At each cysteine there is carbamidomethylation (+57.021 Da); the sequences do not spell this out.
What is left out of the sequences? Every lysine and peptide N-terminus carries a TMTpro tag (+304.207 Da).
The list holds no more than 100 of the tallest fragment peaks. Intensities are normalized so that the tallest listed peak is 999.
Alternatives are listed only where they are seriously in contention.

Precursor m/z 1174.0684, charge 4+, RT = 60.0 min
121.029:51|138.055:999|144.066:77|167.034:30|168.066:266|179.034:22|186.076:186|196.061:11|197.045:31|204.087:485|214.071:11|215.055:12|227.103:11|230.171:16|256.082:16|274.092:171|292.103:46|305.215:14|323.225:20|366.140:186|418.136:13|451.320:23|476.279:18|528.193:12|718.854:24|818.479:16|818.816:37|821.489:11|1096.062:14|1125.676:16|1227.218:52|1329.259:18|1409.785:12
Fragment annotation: none made
Candidates, best first: unassigned

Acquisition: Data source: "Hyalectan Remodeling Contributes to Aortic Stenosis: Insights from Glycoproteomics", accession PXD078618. In terms of species, the sample is from Homo sapiens. For digestion, trypsin was used. The spectra come from Orbitrap Ascend, and fragmentation was by HCD.